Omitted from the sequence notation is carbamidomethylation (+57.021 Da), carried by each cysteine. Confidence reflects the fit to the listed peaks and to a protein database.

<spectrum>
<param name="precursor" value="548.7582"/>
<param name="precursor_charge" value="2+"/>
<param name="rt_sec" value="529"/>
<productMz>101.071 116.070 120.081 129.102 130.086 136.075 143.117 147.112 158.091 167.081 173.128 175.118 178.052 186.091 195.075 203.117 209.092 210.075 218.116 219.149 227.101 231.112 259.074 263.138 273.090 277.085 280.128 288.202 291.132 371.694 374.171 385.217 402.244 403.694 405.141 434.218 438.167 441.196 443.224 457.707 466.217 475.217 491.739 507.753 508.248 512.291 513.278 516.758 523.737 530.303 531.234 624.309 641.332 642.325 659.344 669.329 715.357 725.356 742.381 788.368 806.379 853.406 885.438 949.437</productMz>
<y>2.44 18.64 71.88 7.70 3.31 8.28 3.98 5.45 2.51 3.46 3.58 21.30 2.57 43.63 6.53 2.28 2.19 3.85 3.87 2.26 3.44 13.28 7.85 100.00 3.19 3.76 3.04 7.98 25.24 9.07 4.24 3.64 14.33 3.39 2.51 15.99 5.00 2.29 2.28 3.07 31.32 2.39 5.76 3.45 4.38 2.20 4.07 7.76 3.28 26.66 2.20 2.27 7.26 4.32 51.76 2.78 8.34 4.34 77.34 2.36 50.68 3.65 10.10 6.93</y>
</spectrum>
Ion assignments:
ion	m/z
imm(Q)	101.071
imm(F)	120.081
y(1)-NH3	158.091
y(1)	175.118
int. M[Oxidation]E-H2O	259.074
a(2)	263.138
int. M[Oxidation]E	277.085
y(2)	288.202
b(2)	291.132
y(6)-CH4SO(2+)	371.694
b(3)-CH4SO	374.171
y(3)-NH3	385.217
y(3)	402.244
y(6)(2+)	403.694
int. M[Oxidation]EQ	405.141
b(3)	438.167
y(7)-CH4SO(2+)	443.224
y(7)-H2O(2+)	466.217
y(7)(2+)	475.217
y(4)-H2O	512.291
y(4)-NH3	513.278
precursor-CH4SO(2+)	516.758
y(4)	530.303
y(5)-H2O	641.332
y(5)	659.344
y(6)-CH4SO	742.381
y(6)-H2O	788.368
y(6)	806.379
y(7)-CH4SO	885.438
y(7)	949.437
Candidate: FE[Methyl]M[Oxidation]EQNLR
Assignment confidence: good
Precursor error: -0.0 ppm
Intensity explained: 73%
Bond coverage: 7 of 7
From protein: Keratin, type I cytoskeletal 9 (KRT9, P35527)
Protein positions: 243-250

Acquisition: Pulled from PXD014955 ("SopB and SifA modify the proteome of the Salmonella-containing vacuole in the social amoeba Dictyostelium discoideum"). Species in the dataset: Dictyostelium discoideum and Salmonella enterica subsp. enterica serovar Typhimurium str. 14028S. Recorded for this sample: fraction: gel slice 4. The proteins underwent trypsin digestion. Instrument and fragmentation method: Q Exactive, HCD.